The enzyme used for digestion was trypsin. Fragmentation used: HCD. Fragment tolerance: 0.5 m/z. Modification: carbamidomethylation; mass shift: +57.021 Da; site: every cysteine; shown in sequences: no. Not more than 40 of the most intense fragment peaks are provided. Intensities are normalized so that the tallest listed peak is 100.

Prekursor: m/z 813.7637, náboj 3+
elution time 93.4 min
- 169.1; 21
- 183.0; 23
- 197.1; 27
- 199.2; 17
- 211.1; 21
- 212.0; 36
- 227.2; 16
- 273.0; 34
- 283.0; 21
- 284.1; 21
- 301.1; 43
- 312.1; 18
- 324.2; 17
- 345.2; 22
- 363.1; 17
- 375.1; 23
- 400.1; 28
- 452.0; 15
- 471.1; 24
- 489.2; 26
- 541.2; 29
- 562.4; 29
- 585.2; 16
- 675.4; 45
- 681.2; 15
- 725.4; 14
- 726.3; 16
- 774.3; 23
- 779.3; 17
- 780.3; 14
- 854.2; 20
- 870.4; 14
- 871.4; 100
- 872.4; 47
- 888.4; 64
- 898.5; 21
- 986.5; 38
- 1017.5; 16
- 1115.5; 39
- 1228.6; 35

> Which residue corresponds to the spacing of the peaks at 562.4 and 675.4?
Observed difference: 113.0. Matching residue: leucine or isoleucine (L/I). Residue mass: 113.1.

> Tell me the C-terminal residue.
It is lysine (K).

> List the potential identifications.
NWVNPNYPILLEDPVLCAIAK 0.99

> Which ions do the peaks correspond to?
* 562.4 = y5
* 675.4 = y6
* 774.3 = y7
* 871.4 = y8
* 986.5 = y9
* 1115.5 = y10
* 1228.6 = y11
* 301.1 = b2
* 400.1 = b3
* 725.4 = b6
* 363.1 = b6++
* 888.4 = b7
* 283.0 = b2-H2O
* 870.4 = b7-H2O
* 273.0 = a2
* 872.4 = y8 isotope